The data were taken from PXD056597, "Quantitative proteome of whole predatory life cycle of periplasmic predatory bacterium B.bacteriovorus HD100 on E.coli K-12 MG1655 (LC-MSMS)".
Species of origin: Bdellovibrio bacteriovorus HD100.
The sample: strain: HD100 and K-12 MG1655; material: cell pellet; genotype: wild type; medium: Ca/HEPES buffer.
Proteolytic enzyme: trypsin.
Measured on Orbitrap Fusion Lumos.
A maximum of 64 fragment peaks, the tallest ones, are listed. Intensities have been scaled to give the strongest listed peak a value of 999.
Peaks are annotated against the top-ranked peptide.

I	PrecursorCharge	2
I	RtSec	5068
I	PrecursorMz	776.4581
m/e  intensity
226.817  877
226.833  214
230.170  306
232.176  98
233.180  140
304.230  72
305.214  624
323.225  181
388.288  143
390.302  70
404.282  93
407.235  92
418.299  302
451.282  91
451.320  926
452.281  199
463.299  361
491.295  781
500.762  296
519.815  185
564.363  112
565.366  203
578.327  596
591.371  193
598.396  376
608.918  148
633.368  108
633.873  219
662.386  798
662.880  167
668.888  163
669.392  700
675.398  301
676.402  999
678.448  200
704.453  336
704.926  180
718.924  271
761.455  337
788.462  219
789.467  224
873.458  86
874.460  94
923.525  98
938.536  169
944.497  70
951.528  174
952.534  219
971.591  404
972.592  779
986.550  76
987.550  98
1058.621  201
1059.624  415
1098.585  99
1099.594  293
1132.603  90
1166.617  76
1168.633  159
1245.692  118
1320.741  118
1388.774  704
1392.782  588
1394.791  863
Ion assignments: 451.320 [y1+] | 874.460 [y4+] | 987.550 [y5+] | 452.281 [b1+] | 565.366 [b2+] | 678.448 [b3+] | 938.536 [b5+] | 305.214 [tag ion]
Top candidate: (+304.21)-FIIMEYK(+304.21) - 90%
PTMs: a TMTpro tag on the N-terminus and a TMTpro tag on K7
Elemental formula: C62[13C]14H120N10[15N]4O17S
Precursor error: -0.7 ppm
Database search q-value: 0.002
Taxon: Bdellovibrio bacteriovorus